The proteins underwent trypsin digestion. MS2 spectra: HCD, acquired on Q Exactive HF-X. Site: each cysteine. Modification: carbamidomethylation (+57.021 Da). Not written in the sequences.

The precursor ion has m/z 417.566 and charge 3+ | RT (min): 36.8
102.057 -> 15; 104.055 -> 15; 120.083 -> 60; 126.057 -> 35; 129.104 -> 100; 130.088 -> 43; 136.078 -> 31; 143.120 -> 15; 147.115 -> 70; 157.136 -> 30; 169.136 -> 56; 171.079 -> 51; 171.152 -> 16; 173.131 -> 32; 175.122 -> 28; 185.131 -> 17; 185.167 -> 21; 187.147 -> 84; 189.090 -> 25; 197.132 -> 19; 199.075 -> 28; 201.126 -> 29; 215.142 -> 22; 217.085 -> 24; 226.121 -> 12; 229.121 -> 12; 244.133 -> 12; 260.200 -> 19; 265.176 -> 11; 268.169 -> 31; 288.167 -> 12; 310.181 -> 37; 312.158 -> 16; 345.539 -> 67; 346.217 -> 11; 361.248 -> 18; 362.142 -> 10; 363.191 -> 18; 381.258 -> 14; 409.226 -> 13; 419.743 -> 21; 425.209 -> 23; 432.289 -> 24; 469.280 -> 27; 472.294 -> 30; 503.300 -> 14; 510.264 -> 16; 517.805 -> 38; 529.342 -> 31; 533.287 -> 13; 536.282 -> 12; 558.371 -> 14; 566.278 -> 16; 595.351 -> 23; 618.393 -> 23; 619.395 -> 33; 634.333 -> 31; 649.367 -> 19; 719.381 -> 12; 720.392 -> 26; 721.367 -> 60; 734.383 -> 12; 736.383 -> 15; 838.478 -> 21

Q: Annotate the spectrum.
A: 147.12 y1+, 260.20 y2+, 361.25 y3+, 432.29 y4+, 595.35 y5+, 838.48 y7+, 419.74 y7++, 469.28 y8++, 517.81 y9++, 345.54 y9+++, 217.09 b2+, 129.10 y1-H2O+, 130.09 y1-NH3+, 199.08 b2-H2O+, 102.06 a1+, 189.09 a2+, 312.16 PVD internal, 136.08 Imm-Y

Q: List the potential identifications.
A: ESPVDKYATLK
Match confidence: 99%